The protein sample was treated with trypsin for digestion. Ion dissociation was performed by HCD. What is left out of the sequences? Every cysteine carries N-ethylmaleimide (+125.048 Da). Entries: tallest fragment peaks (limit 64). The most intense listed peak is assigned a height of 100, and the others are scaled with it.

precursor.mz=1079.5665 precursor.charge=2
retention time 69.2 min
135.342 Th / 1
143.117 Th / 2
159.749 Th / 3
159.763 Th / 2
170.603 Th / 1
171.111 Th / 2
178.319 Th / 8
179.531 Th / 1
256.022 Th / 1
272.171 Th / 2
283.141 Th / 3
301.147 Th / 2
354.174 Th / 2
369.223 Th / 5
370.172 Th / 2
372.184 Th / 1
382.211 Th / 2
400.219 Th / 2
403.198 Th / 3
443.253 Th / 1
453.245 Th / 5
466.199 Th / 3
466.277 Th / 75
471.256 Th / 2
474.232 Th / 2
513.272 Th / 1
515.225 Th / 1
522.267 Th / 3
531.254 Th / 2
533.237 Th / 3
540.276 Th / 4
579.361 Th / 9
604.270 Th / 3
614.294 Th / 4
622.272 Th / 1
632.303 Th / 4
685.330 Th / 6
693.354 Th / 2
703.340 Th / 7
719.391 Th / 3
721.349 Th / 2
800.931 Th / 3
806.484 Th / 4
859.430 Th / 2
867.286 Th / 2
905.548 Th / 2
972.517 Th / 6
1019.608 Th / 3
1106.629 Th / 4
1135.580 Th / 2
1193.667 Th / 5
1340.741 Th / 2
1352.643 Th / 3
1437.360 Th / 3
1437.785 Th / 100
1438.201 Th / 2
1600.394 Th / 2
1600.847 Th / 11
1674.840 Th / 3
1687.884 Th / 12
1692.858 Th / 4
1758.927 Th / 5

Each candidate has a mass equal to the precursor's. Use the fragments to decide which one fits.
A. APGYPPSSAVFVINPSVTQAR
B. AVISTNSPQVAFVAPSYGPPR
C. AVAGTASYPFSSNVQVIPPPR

C
For the b and y ions, the match counts are 0 for A, 3 for B and 22 for C.

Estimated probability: 99%
Explained peaks:
  143.117 a2
  171.111 b2
  272.171 y2
  369.223 y3
  382.211 b5-H2O
  400.219 b5
  453.245 b6-H2O
  466.277 y4
  471.256 b6
  533.237 internal PFSSN
  540.276 b7-H2O
  579.361 y5
  632.303 internal PFSSNV
  693.354 a8
  703.340 b8-H2O
  719.391 y13 2+
  721.349 b8
  800.931 y14 2+
  806.484 y7
  905.548 y8
  1019.608 y9
  1106.629 y10
  1193.667 y11
  1340.741 y12
  1352.643 b14
  1437.785 y13
  1600.847 y14
  1674.840 b17-H2O
  1687.884 y15
  1692.858 b17
  1758.927 y16